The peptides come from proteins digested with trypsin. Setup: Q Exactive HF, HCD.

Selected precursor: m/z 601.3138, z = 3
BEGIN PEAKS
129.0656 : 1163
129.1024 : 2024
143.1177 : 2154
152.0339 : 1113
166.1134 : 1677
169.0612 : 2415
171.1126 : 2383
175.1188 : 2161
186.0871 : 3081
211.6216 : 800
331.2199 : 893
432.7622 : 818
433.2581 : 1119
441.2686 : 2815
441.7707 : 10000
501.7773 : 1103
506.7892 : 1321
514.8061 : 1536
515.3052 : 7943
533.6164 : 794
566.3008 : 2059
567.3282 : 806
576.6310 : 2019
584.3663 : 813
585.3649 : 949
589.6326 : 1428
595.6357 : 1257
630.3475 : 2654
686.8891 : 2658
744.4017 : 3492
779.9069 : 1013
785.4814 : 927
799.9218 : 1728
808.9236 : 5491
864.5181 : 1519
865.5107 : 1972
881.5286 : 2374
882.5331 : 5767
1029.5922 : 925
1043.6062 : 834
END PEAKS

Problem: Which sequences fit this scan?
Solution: GQEDLKEQLAMVERR 99%

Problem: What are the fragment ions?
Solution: 166.1134 -> y2++, 169.0612 -> b2-NH3+, 175.1188 -> y1+, 186.0871 -> b2+, 331.2199 -> y2+, 501.7773 -> y8++, 566.3008 -> y9++, 595.6357 -> prec-NH3+++, 630.3475 -> y10++, 686.8891 -> y11++, 744.4017 -> y12++, 799.9218 -> y13-H2O++, 808.9236 -> y13++

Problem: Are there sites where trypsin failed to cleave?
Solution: The number of missed sites is 2: after K6 and R14.

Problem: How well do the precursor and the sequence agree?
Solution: That is an error of +2.4 ppm, since the calculated m/z is 601.3124.

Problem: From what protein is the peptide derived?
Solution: Myosin-2 (Myh2, G3UW82), residues 1670 to 1684 (shared; other genes: 1).

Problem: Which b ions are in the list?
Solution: b2.